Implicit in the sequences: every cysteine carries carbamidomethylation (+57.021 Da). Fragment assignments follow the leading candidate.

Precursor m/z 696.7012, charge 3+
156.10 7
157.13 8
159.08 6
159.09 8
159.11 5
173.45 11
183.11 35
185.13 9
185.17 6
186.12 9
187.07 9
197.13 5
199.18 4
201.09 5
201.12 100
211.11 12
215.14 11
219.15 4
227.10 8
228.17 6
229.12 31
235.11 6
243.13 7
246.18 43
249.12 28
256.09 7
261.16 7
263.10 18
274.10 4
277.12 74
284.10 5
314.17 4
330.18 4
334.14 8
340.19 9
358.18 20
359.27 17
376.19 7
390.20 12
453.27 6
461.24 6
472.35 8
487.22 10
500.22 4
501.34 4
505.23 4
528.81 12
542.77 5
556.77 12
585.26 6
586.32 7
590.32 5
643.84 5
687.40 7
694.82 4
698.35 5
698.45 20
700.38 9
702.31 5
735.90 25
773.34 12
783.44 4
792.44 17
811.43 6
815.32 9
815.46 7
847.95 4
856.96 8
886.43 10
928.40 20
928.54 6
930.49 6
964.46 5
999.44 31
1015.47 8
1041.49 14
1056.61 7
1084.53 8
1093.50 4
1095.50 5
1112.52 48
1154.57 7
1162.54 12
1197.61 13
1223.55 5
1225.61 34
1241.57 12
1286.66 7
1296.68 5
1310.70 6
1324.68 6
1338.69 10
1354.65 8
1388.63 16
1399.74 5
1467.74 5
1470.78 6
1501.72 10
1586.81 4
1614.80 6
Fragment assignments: 201.12 a(2) | 246.18 y(2) | 229.12 b(2) | 735.90 y(13)²⁺ | 698.45 y(6) | 358.18 b(3)-H2O | 792.44 y(14)²⁺ | 359.27 y(3) | 211.11 b(2)-H2O | 390.20 internal FEI | 528.81 y(9)²⁺ | 487.22 b(4)-H2O | 340.19 internal PEI | 700.38 y(12)²⁺ | 856.96 y(15)²⁺ | 472.35 y(4) | 1286.66 y(11) | 1056.61 y(9) | 376.19 b(3) | 586.32 y(10)²⁺ | 228.17 y(2)-H2O | 461.24 internal FEIA | 930.49 y(16)²⁺ | 1470.78 y(13) | 453.27 internal PEII | 1399.74 y(12) | 643.84 y(11)²⁺ | 783.44 y(14)-H2O²⁺ | 314.17 internal EIA | 847.95 y(15)-H2O²⁺ | 505.23 b(4)
Candidate: EVFEIALDDSRDPEIIVK
Assignment confidence: very strong, 99%
Chemical formula: C93H150N22O32; Precursor error: +1.5 ppm; Intensity explained: 38%; Backbone bonds with an ion: 12 of 17; Protein: Aspartyl/glutamyl-tRNA(Asn/Gln) amidotransferase subunit B (gatB, Q8R680); Precursor neutral mass: 2087.082 Da; Residues whose order the peaks leave open: E1-V2, S10-D12, P13-E14, V17-K18

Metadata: The biological source of the sample is Fusobacterium nucleatum subsp. nucleatum ATCC 23726. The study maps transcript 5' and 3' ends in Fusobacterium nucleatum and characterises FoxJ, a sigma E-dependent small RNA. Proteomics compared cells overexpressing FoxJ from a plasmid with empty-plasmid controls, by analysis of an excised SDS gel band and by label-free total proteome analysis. The sample: strain: ATCC 23726; material: cells; genome: NZ_CP028109.1. Enzyme: trypsin. Tandem mass spectra were obtained on Orbitrap Fusion by means of HCD fragmentation.